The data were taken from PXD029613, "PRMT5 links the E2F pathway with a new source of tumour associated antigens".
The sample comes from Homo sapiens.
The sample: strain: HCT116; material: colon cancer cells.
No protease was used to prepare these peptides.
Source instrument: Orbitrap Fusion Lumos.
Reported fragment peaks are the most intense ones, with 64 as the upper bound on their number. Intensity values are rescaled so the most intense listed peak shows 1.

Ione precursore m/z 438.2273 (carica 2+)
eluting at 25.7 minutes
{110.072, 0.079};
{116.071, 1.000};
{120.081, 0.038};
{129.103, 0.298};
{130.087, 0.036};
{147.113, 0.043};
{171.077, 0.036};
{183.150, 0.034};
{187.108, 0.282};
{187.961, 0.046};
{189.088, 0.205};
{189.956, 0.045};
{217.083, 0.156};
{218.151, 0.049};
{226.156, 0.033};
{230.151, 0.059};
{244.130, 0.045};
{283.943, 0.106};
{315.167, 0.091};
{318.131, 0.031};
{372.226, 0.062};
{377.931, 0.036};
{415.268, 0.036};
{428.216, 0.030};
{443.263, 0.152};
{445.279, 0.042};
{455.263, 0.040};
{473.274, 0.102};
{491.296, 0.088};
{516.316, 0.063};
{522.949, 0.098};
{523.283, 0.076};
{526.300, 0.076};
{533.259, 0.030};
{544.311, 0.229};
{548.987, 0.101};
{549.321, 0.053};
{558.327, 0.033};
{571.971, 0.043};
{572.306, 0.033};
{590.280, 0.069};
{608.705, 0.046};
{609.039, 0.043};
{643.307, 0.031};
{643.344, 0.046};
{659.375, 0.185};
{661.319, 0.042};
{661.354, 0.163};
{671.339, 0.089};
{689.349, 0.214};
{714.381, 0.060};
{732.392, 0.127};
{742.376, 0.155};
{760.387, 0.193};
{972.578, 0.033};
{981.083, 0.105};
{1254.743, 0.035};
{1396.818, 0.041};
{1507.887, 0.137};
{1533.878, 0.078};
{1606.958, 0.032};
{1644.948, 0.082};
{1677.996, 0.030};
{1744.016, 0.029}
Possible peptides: {"SETKSGVAP": "firm"}
Mods: none; Chemical formula: C36H62N10O15; Calculated mass: 874.4396 Da; Error: +0.5 ppm; Intensity explained: 52%; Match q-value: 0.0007; Order not fixed by the main ion series: S1-E2, K4-S5
Assigned peaks: 116.071: y1, 187.108: y2, 189.088: a2, 217.083: b2, 230.151: int TK, 244.130: int SGV, 315.167: int SGVA, 318.131: b3, 372.226: int KSGV, 428.216: b4-18, 533.259: b5, 558.327: y6, 590.280: b6, 659.375: y7, 661.354: a7, 671.339: b7-18, 689.349: b7, 732.392: a8, 742.376: b8-18, 760.387: b8